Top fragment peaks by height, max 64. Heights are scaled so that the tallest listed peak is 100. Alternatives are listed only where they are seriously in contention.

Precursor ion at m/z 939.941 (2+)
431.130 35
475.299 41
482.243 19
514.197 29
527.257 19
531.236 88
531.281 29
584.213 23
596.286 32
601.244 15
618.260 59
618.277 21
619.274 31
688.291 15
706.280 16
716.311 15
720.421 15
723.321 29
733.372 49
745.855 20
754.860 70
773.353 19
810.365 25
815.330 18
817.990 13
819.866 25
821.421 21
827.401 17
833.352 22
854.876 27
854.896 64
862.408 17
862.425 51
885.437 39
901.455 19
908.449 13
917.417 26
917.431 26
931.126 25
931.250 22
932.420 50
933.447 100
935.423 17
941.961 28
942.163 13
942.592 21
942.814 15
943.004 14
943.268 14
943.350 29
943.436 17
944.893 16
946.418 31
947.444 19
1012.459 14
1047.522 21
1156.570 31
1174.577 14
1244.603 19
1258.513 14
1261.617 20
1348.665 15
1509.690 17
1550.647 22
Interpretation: (cam)-IAEC(cam)SSQLAEEEEKAK
Reliability: 70%
Other candidates: none found
Precursor neutral mass: 1877.867 Da
Peaks accounted for: b(5) = 618.260, y(6) = 733.372, y(13)-H2O^2 = 745.855, y(13)^2 = 754.860, y(14)-H2O^2 = 810.365, b(7)-H2O = 815.330, b(7) = 833.352, y(15)^2 = 854.896, y(7) = 862.408, y(8) = 933.447, b(8) = 946.418, y(10)-H2O = 1156.570, y(10) = 1174.577, y(11)-NH3 = 1244.603, b(11)-NH3 = 1258.513, y(11) = 1261.617, y(12) = 1348.665

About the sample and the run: The sample comes from Mus musculus. Sample conditions: method: nanoLC-MS/MS, timsTOF Pro. Protease: trypsin.